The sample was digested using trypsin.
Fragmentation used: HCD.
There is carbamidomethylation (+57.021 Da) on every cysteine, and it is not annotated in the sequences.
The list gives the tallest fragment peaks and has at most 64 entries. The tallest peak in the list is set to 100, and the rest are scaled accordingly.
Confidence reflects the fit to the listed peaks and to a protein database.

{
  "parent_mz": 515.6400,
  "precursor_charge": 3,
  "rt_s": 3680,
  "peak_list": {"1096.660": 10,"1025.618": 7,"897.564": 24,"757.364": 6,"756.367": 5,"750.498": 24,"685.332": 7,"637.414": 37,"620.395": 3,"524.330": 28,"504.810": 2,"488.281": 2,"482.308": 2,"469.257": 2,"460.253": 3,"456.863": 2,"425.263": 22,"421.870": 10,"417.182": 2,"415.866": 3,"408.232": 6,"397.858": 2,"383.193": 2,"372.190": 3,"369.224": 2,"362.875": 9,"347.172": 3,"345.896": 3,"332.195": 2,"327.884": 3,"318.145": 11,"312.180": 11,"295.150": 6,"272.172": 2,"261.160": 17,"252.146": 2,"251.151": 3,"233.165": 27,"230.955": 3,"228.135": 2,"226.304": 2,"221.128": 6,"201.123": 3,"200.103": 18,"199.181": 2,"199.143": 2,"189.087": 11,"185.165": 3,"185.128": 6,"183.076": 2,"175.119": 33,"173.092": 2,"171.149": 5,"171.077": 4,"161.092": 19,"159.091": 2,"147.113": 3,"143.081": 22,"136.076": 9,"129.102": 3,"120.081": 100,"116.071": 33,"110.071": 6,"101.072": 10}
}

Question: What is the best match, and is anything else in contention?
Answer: STFLAQFLLVLHR (0.90)

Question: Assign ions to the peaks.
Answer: 175.119 y(1); 312.180 y(2); 425.263 y(3); 524.330 y(4); 637.414 y(5); 750.498 y(6); 897.564 y(7); 1025.618 y(8); 1096.660 y(9); 189.087 b(2); 295.150 y(2)-NH3; 408.232 y(3)-NH3; 620.395 y(5)-NH3; 171.077 b(2)-H2O; 318.145 b(3)-H2O; 161.092 a(2); 185.128 int(LA); 200.103 int(AQ); 233.165 int(FL-CO); 251.151 int(LH); 261.160 int(FL); 332.195 int(FLA); 347.172 int(AQF); 460.253 int(FLAQ); 101.072 Q immonium; 110.071 H immonium; 120.081 F immonium

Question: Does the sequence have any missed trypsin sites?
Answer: None present.

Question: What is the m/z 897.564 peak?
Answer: The annotation at m/z 897.564 is y(7), which stands for the last 7 residues (FLLVLHR), charge 1+.

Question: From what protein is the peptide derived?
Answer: Guanine nucleotide exchange factor C9orf72 (C9orf72, Q96LT7), residues 395 to 407.

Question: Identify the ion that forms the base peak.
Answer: The peak at m/z 120.081 belongs to F immonium, i.e. the immonium ion of phenylalanine.